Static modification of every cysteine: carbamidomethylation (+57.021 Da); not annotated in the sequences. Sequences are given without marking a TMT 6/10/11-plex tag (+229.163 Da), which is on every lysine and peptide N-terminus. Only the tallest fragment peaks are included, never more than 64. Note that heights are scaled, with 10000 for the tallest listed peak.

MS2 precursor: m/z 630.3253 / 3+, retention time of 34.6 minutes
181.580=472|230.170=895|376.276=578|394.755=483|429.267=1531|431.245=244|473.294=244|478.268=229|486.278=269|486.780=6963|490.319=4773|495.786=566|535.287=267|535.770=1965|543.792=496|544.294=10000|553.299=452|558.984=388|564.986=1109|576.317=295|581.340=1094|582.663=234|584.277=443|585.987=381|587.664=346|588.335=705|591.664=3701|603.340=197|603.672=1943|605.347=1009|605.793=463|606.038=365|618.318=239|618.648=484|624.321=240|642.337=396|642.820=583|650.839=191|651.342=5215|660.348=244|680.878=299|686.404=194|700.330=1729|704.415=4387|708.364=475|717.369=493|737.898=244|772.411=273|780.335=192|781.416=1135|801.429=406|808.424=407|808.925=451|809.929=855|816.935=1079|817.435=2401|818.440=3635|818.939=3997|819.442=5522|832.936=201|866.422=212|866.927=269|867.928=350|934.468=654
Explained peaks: 376.276 = y1 | 490.319 = y2 | 605.347 = y3 | 704.415 = y4 | 819.442 = y5 | 934.468 = y6 | 431.245 = b2 | 394.755 = b3(2+) | 535.770 = b5(2+) | 642.820 = b7(2+) | 700.330 = b8(2+) | 473.294 = y2-NH3 | 686.404 = y4-H2O | 801.429 = y5-H2O | 680.878 = y8-H3PO4(2+) | 737.898 = y9-H3PO4(2+) | 429.267 = b4-H3PO4(2+) | 486.780 = b5-H3PO4(2+) | 544.294 = b6-H3PO4(2+) | 584.277 = b6-H2O(2+) | 651.342 = b8-H3PO4(2+) | 708.364 = b9-H3PO4(2+) | 624.321 = precursor-H2O(3+) | 230.170 = tag ion
Candidates: {"SNKS[Phospho]DDVDNK": "99%"}
Modifications: phosphorylation on S4; Formula: C67[13C]12H133N17[15N]3O30P; Theoretical neutral mass: 1887.9548 Da; Precursor mass error: -0.4 ppm; Bond coverage: 8 of 9; Species: Plasmodium falciparum

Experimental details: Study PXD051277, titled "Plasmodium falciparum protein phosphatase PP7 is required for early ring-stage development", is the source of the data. Origin (species): Plasmodium falciparum 3D7. The sample: strain: 3D7 DiCre PP7-HA:loxP; material: schizonts (saponin-lysed parasite pellet); medium: RPMI 1640 with Albumax II in human erythrocytes; extract: SMOAC phosphopeptide enrichment, basic reversed-phase fractionation; tmt channels: vehicle (DMSO) vs rapamycin-induced PP7 disruption, 5 each; fraction: fraction 4. Enzymatic digestion was performed using trypsin. Precursors were fragmented using CID; instrument: Orbitrap Eclipse.